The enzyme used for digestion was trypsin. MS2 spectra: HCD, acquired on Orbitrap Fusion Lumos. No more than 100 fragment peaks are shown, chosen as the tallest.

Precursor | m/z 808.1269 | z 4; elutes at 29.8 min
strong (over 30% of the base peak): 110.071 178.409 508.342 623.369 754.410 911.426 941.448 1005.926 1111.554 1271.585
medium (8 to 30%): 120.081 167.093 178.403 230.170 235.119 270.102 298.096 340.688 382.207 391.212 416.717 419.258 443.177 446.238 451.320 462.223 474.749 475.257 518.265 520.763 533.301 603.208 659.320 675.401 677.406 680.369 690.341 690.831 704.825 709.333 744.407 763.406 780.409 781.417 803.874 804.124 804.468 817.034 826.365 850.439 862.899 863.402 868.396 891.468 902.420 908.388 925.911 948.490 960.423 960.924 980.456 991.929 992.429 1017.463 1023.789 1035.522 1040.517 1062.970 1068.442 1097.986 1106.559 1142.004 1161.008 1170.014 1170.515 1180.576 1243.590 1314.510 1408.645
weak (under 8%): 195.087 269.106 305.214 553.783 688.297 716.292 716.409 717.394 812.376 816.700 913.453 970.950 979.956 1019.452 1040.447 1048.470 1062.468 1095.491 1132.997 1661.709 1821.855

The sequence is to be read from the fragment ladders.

The neutral mass calculated from the precursor m/z 808.1269 and charge 4+ is 3228.478 Da.

The y-ion series, read from the C-terminus, with a start of 19.018 (water plus a proton):
y1 451.320: +432.302 = K(+304.21)
y2 508.342: +57.022 = G
y3 623.369: +115.027 = D
y4 754.410: +131.041 = M
y5 891.468: +137.058 = H
y6 948.490: +57.022 = G
y7 1035.522: +87.032 = S
y8 1106.559: +71.037 = A
y? 1821.855: +715.296 = a stretch of undetermined residues
Interval from the last y ion to the full peptide (MH+): 1407.63 = a stretch of undetermined residues

b series | from N-terminus | start H+ (1.007):
b1 419.258: +418.251 = N with the terminal +304.21
b2 533.301: +114.043 = N
b3 680.369: +147.068 = F
b4 781.417: +101.048 = T
b5 941.448: +160.031 = C(+57.02)
b6 1040.517: +99.069 = V
b7 1111.554: +71.037 = A
b8 1271.585: +160.031 = C(+57.02)
b9 1408.645: +137.060 = H

So far the sequence reads (tmtpro)-NNFTC(cam)VAC(cam)H[715.296]ASGHMDGK(tmtpro), with masses in place of the unread parts.

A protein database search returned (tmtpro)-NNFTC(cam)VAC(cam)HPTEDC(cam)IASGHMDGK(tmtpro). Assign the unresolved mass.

- PTEDC(cam)I: calculated 715.285, observed 715.296
The whole peptide comes to 3228.471 Da, against 3228.478 measured.

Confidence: near certain, 99%
Peak assignments: immonium H (110.071); immonium F (120.081); int. GH-CO (167.093); int. GH (195.087); int. HP (235.119); int. HM (269.106); int. C(cam)H-CO (270.102); int. C(cam)H (298.096); tag ion (305.214); b1 (419.258); int. PTED (443.177); y5++ (446.238); y1 (451.320); y6++ (474.749); y2 (508.342); y7++ (518.265); b2 (533.301); y8++ (553.783); int. PTEDC(cam) (603.208); y3 (623.369); b3 (680.369); y10++ (690.341); b9++ (704.825); int. PTEDC(cam)I (716.292); y4 (754.410); b4-H2O (763.406); b4 (781.417); b11++ (803.874); y12++ (812.376); y19+++ (817.034); y13++ (862.899); y13++ 13C (863.402); b12++ (868.396); y5 (891.468); y14-H2O++ (902.420); y14++ (911.426); a5 (913.453); b13++ (925.911); b5 (941.448); y6 (948.490); y15-H2O++ (970.950); y15++ (979.956); y15++ 13C (980.456); b14++ (1005.926); y7 (1035.522); b6 (1040.517); b15++ (1062.468); b15++ 13C (1062.970); y17++ (1095.491); b16++ (1097.986); y8 (1106.559); b7 (1111.554); b17-NH3++ (1132.997); b18-H2O++ (1161.008); b18++ (1170.014); b18++ 13C (1170.515); a8 (1243.590); b8 (1271.585); b9 (1408.645); y14 (1821.855)